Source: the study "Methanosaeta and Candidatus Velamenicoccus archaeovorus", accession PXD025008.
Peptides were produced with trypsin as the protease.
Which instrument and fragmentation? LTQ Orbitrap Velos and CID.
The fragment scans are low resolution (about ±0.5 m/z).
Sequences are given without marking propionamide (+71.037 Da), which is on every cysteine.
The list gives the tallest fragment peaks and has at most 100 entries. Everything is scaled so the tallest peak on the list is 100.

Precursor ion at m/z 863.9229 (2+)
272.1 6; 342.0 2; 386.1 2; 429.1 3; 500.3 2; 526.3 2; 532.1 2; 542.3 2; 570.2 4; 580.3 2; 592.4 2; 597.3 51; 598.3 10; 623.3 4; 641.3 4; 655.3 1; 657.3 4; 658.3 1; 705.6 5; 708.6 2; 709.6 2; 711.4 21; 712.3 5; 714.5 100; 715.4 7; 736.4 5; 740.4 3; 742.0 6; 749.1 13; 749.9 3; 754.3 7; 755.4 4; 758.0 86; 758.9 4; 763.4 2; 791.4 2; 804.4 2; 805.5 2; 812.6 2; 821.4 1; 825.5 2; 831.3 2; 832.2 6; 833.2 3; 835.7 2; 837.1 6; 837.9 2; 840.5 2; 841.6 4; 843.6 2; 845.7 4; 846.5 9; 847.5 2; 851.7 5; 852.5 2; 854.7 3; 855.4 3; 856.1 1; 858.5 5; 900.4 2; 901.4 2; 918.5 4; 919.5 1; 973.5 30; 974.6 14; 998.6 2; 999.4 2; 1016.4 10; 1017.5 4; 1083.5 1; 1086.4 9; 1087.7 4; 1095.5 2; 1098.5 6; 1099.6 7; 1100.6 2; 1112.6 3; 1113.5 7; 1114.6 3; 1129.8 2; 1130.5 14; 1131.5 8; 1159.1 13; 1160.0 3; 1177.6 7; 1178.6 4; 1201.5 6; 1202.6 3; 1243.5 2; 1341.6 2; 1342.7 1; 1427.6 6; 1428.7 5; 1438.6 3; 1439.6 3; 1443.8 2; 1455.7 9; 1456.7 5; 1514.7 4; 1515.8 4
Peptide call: LVSPEDIDFNPNNPR
Chance of being right: 99%
Mass error: -0.6 ppm
Bonds covered: 10 of 14
Peak assignments: 386.1 y3, 597.3 y5, 711.4 y6, 858.5 y7, 973.5 y8, 1086.4 y9, 1201.5 y10, 714.5 y12²⁺, 1514.7 y13, 758.0 y13²⁺, 526.3 b5, 641.3 b6, 754.3 b7, 1016.4 b9, 1130.5 b10, 1341.6 b12, 1455.7 b13, 580.3 y5-NH3, 623.3 b6-H2O, 736.4 b7-H2O, 1112.6 b10-H2O, 1113.5 b10-NH3, 1438.6 b13-NH3, 598.3 y5 M+1, 712.3 y6 M+1, 755.4 b7 M+1, 974.6 y8 M+1, 1017.5 b9 M+1, 1114.6 b10-NH3 M+1, 1131.5 b10 M+1, 1202.6 y10 M+1, 1342.7 b12 M+1, 1439.6 b13-NH3 M+1, 1456.7 b13 M+1, 1515.8 y13 M+1